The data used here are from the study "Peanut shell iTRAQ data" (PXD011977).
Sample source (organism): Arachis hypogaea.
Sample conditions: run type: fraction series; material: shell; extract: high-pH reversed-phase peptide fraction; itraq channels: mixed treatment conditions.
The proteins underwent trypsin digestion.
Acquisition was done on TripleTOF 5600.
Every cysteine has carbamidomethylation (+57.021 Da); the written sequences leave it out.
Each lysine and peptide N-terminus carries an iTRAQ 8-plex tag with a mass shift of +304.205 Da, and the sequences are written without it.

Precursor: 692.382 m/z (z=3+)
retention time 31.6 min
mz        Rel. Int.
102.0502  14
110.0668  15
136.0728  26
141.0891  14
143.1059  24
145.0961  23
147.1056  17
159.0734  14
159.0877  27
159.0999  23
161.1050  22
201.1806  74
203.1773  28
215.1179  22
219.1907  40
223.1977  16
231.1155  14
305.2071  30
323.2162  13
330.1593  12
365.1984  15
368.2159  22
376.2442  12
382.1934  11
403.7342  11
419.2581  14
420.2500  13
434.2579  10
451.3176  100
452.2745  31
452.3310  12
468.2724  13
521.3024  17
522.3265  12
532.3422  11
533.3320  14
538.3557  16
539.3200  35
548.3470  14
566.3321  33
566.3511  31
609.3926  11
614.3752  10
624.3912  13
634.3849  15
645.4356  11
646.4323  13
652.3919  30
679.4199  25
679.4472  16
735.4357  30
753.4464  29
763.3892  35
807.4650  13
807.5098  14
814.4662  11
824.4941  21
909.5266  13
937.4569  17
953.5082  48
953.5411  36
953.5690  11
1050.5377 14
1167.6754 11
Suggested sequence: FSITAEVDTGAIDK (0.99)
Molecular formula: C78[13C]14H151N21[15N]2O30; Calculated monoisotopic mass: 2074.1408 Da; Precursor neutral mass: 2074.124 Da; Order not fixed by the main ion series: V7-A11
Fragment annotation: 451.3176 -> y1 | 452.2745 -> b1 | 521.3024 -> b2-H2O | 539.3200 -> b2 | 566.3511 -> y2 | 624.3912 -> a3 | 634.3849 -> b3-H2O | 652.3919 -> b3 | 679.4199 -> y3 | 735.4357 -> b4-H2O | 753.4464 -> b4 | 824.4941 -> b5 | 953.5082 -> b6